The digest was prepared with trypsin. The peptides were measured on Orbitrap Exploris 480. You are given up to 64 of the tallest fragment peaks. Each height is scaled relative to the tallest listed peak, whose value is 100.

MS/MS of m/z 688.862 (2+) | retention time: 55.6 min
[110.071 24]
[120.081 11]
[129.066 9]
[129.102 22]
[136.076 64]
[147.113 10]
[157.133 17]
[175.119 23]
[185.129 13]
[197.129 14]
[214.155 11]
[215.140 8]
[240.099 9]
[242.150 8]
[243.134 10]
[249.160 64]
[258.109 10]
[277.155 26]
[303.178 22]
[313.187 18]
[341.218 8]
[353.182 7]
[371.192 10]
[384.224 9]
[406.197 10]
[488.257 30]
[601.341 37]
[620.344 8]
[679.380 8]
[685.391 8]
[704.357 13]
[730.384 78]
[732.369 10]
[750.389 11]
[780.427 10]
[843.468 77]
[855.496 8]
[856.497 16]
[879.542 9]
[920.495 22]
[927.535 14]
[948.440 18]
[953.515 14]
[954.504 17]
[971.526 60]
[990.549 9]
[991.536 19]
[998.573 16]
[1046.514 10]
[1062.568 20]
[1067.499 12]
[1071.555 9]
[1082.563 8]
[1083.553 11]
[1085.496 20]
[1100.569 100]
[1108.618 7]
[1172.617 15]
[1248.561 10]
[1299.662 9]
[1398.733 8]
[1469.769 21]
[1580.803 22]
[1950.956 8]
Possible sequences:
- YLEQLEINQAR | very strong, 99%
Modifications: none | Formula: C60H97N17O20 | Monoisotopic mass: 1375.7096 Da | Cleavages seen: 7 of 10 | Order not shown by the fragments: Y1-L2, N8-A10
Interpreted peaks: 1100.569 y9 | 730.384 y6 | 843.468 y7 | 136.076 Imm-Y | 249.160 a2 | 971.526 y8 | 601.341 y5 | 488.257 y4 | 277.155 b2 | 175.119 y1 | 954.504 y8-NH3 | 953.515 y8-H2O | 243.134 internal-LE | 258.109 internal-EQ | 406.197 b3 | 240.099 internal-EQ-H2O | 215.140 internal-LE-CO | 1082.563 y9-H2O
Likely interfering peptide: QIEESLIYHTDLNSDQR [z=3] - 242.150 b2 | 303.178 y2 | 371.192 b3 | 732.369 y6 | 948.440 y8 | 1085.496 y9 | 1248.561 y10